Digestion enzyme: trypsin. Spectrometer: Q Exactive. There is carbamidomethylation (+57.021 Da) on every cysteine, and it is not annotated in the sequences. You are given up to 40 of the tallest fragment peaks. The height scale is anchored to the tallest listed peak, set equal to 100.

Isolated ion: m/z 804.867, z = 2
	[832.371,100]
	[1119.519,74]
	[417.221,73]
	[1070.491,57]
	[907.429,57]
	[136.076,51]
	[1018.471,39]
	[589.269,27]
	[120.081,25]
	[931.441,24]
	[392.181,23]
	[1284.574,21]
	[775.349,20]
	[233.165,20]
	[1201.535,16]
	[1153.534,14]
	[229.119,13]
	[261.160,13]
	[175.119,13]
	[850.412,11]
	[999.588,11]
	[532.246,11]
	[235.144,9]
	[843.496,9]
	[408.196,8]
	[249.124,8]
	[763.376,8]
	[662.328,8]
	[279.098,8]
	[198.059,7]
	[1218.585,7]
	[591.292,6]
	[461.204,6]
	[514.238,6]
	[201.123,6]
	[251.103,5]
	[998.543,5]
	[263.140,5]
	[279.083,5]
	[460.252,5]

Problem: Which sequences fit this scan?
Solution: FIM[Oxidation]MYGSTAMGIDR
Match confidence: 0.99

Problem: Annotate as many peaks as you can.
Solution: y1 (175.119) | y4 (460.252) | y5 (591.292) | y6 (662.328) | y7 (763.376) | y8 (850.412) | y9 (907.429) | y10 (1070.491) | y11 (1201.535) | b2 (261.160) | b3 (408.196) | y12-CH4SO (1284.574) | a2 (233.165) | immonium F (120.081) | immonium Y (136.076)

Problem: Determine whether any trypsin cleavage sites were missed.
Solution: None.

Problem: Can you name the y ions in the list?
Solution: y1, y4, y5, y6, y7, y8, y9, y10 and y11.

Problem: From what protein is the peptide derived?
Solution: Pyruvate, phosphate dikinase (HMPREF9195_01459, A0AA87NQM2, Treponema medium), residues 142 to 155; number of other genes with the same peptide: 1.